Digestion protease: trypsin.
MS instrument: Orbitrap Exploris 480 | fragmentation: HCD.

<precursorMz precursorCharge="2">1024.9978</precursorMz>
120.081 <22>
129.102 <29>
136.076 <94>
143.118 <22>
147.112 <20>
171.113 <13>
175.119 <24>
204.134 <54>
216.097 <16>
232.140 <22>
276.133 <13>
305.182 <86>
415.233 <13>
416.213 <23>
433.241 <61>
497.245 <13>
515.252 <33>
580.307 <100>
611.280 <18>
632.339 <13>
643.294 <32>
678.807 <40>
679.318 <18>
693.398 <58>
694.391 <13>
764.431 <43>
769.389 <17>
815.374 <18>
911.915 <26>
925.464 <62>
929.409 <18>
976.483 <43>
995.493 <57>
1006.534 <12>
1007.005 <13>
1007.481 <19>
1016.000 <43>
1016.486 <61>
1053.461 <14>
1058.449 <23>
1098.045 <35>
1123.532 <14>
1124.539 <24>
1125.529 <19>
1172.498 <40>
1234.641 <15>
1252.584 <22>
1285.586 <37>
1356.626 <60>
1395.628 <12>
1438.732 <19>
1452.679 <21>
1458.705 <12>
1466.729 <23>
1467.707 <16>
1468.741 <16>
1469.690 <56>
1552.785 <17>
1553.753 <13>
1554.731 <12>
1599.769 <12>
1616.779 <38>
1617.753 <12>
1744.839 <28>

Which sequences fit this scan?
1) PPGASSNGFNENLALFQTGK, 99%

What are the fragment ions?
147.11 (y(1)); 204.13 (y(2)); 305.18 (y(3)); 433.24 (y(4)); 580.31 (y(5)); 693.40 (y(6)); 764.43 (y(7)); 1234.64 (y(11)); 1438.73 (y(13)); 1552.79 (y(14)); 976.48 (y(19)++); 497.25 (b(6)); 611.28 (b(7)); 815.37 (b(9)); 929.41 (b(10)); 1058.45 (b(11)); 1172.50 (b(12)); 1285.59 (b(13)); 1356.63 (b(14)); 1469.69 (b(15)); 1616.78 (b(16)); 1744.84 (b(17)); 129.10 (y(1)-H2O); 415.23 (y(4)-H2O); 416.21 (y(4)-NH3); 1452.68 (b(15)-NH3); 1599.77 (b(16)-NH3); 1016.00 (prec-H2O++); 1016.49 (prec-NH3++); 216.10 (int(GAS)); 276.13 (int(FQ)); 120.08 (Imm-F)

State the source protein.
Mannitol-binding component of ABC transporter (mtlE, Q1MBH6, Rhizobium johnstonii), residues 235 to 254 (shared; other genes: 17).

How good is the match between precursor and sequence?
We calculate m/z 1025.0054, so the error is -7.4 ppm.

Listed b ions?
b6, b7, b9, b10, b11, b12, b13, b14, b15, b16 and b17.

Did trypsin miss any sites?
Missed sites: 0.